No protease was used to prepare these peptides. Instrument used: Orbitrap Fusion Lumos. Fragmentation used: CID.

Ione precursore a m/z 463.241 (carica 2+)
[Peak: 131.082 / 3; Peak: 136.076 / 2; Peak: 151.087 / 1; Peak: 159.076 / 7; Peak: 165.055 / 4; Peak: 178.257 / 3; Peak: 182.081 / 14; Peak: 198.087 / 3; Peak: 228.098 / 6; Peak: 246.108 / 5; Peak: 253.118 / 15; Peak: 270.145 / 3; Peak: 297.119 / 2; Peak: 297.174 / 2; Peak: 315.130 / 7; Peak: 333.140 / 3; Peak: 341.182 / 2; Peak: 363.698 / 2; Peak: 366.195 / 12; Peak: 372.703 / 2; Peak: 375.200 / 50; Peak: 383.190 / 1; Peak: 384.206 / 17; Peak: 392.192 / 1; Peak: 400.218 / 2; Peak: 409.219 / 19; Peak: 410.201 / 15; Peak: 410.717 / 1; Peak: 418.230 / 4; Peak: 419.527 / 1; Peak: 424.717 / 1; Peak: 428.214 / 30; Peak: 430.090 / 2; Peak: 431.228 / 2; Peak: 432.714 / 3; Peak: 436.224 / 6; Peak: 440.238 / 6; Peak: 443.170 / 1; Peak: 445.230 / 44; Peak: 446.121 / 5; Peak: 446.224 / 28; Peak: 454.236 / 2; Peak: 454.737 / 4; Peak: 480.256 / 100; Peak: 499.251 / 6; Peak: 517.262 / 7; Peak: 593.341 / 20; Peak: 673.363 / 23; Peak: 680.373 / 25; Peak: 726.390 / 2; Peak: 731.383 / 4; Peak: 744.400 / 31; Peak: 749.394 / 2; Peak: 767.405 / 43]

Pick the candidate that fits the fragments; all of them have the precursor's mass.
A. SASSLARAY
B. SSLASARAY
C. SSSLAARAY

A, i.e. SASSLARAY. How many b and y ions match? 17 for A, 9 for B and 9 for C.

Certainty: 0.99
Peak assignments: 182.081 is y1; 253.118 is y2; 409.219 is y3; 480.256 is y4; 593.341 is y5; 297.174 is y5(2+); 680.373 is y6; 767.405 is y7; 384.206 is y7(2+); 159.076 is b2; 246.108 is b3; 333.140 is b4; 446.224 is b5; 517.262 is b6; 673.363 is b7; 744.400 is b8; 372.703 is b8(2+); 392.192 is y3-NH3; 749.394 is y7-H2O; 375.200 is y7-H2O(2+); 410.717 is y8-H2O(2+); 228.098 is b3-H2O; 315.130 is b4-H2O; 428.214 is b5-H2O; 499.251 is b6-H2O; 726.390 is b8-H2O; 363.698 is b8-H2O(2+); 131.082 is a2; 418.230 is a5; 454.236 is parent-H2O(2+); 136.076 is imm Y